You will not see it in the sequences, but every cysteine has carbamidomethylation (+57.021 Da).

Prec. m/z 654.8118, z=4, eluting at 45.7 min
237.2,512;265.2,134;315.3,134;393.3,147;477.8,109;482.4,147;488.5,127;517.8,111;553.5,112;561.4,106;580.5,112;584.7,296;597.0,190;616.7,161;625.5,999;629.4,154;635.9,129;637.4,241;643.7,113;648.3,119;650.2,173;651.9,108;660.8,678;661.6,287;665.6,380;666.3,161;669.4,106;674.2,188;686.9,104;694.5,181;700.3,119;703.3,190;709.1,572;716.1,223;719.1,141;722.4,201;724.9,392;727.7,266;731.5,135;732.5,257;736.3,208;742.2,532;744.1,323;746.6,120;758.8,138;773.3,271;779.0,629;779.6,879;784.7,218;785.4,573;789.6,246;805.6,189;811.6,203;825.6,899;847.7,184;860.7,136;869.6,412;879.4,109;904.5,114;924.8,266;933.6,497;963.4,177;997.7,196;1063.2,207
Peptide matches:
1. TYQVMKQCEQAGSAAPSVFSRDR: 99%
Molecular formula: C109H174N34O37S2 | Explained intensity: 45% | Cleavages seen: 14 of 22 | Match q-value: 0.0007 | Species: Pogona vitticeps | Order not shown by the fragments: T1-Y2, P16-S17, V18-R23
Ions assigned: a2 = 237.2, b2 = 265.2, b3 = 393.3, y8^2 = 482.4, y10^2 = 553.5, y11^2 = 597.0, y12^2 = 625.5, y13^2 = 660.8, y18^3 = 665.6, y19^3 = 709.1, y14^2 = 724.9, y20^3 = 742.2, y6 = 779.6, y15^2 = 789.6, y16^2 = 869.6, b7 = 879.4, y17^2 = 933.6, y8 = 963.4, y18^2 = 997.7, y19^2 = 1063.2

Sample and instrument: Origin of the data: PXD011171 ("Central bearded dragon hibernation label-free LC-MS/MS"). The material is from Pogona vitticeps. Tissue homogenized in RIPA buffer with protease inhibitors, trypsin digestion, nanoLC C18 60 min gradient, Orbitrap Fusion Lumos positive DDA, HCD with ion-trap MS2, label-free quantification, Mascot search. The digesting enzyme was trypsin. Measurements were performed with Orbitrap Fusion Lumos as the instrument. MS2 resolution: low (0.5 m/z tolerance).